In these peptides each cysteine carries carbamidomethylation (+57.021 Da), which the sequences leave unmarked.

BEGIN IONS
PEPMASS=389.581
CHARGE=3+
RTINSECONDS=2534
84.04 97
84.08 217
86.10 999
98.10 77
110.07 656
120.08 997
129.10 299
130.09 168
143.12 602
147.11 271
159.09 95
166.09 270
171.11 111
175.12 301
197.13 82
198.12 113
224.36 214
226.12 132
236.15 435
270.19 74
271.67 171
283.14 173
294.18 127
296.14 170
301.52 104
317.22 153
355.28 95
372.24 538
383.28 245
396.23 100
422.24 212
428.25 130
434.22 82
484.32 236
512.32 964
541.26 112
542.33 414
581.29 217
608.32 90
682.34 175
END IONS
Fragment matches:
mz,ion
147.11,y1 +K
317.22,y3 +GL
542.33,y5 +PQ
271.67,y5++
270.19,b2 +RL
383.28,b3 +L
512.32,b4 +E
129.10,y1-H2O
130.09,y1-NH3
428.25,y4-NH3
355.28,a3
484.32,a4
283.14,PQG internal
396.23,IPQG internal
84.04,Imm-E-H2O
84.08,Imm-K-NH3
86.10,Imm-L/I
Peptide: RLLEIPQGLK (very high)
Mods: none
Formula: C53H95N15O14
Calculated mass: 1165.7183 Da
Bond coverage: 6 of 9
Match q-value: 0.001
Protein match: Malate dehydrogenase (mdh, A0ABY6IAB7)
Location: 40-49
Cleavage: one end was not made by the enzyme

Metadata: This sample is of Streptomyces peucetius subsp. caesius origin. Proteins were subjected to digestion with trypsin. Acquisition: HCD on Q Exactive HF.